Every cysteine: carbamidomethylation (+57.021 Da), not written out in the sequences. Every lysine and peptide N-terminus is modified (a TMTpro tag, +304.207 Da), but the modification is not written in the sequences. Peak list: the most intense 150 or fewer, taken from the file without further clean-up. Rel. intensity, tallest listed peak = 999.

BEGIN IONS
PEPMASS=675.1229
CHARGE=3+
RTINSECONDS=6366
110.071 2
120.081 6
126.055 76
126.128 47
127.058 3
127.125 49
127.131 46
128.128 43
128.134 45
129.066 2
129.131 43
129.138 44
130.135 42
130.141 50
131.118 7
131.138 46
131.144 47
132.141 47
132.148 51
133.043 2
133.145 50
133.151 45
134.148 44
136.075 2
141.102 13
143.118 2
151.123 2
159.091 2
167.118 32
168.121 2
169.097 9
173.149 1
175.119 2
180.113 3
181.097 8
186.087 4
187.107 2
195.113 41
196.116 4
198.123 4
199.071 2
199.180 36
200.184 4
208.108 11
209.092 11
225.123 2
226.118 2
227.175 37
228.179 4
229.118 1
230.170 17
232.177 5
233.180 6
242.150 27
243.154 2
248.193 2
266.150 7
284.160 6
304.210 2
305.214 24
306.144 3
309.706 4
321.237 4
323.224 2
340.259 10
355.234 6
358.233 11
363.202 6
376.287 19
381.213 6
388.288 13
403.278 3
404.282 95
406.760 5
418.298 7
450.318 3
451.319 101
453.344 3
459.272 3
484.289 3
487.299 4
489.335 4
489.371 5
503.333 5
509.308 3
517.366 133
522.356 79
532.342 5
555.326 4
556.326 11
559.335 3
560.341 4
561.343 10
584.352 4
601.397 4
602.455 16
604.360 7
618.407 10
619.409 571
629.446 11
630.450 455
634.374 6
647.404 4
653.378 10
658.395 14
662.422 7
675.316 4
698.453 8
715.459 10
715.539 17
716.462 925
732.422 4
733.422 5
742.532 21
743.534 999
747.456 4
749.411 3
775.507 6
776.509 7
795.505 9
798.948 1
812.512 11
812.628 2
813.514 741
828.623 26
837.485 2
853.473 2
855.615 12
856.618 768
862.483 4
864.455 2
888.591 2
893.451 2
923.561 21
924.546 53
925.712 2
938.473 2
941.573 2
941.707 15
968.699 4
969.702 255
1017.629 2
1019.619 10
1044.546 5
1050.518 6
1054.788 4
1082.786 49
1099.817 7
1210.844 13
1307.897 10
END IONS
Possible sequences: {"VLLLLLLQPPPAK": 0.99}
Chemical formula: C86[13C]14H173N17[15N]4O21 | Theoretical neutral mass: 2022.3466 Da | Bonds covered: 12 of 12 | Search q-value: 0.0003 | Taxon: Rattus norvegicus | Precursor neutral mass: 2022.347 Da
Fragment matches: 451.319: y1 | 522.356: y2 | 619.409: y3 | 716.462: y4 | 813.514: y5 | 941.573: y6 | 404.282: b1 | 517.366: b2 | 630.450: b3 | 743.534: b4 | 856.618: b5 | 969.702: b6 | 1082.786: b7 | 1210.844: b8 | 1307.897: b9 | 601.397: y3-H2O | 698.453: y4-H2O | 924.546: y6-NH3 | 376.287: a1 | 489.371: a2 | 602.455: a3 | 715.539: a4 | 828.623: a5 | 941.707: a6 | 1054.788: a7 | 141.102: int PA-CO | 167.118: int PP-CO | 169.097: int PA | 195.113: int PP | 198.123: int QP-CO | 199.180: int LL-CO | 226.118: int QP | 227.175: int LL | 242.150: int LQ | 266.150: int PPA | 340.259: int LLL | 355.234: int LLQ | 363.202: int PPPA | 453.344: int LLLL | 305.214: whole tag | 126.128: tag reporter | 127.125: tag reporter | 127.131: tag reporter | 128.128: tag reporter | 128.134: tag reporter | 129.131: tag reporter | 129.138: tag reporter | 130.135: tag reporter | 130.141: tag reporter | 131.138: tag reporter | 131.144: tag reporter | 132.141: tag reporter | 132.148: tag reporter | 133.145: tag reporter | 133.151: tag reporter | 134.148: tag reporter | 168.121: int PP-CO iso1 | 196.116: int PP iso1 | 200.184: int LL-CO iso1 | 228.179: int LL iso1 | 243.154: int LQ iso1

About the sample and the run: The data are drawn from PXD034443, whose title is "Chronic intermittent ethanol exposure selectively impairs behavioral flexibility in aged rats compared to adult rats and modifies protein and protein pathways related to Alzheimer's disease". Material from Rattus norvegicus was analysed. Conditions of this sample: material: hippocampus; time: young adult (8 weeks old at start); tmt mix: ethanol gavage and water gavage rats; fraction: 21. The peptides come from proteins digested with trypsin. Tandem mass spectra were obtained on Q Exactive HF.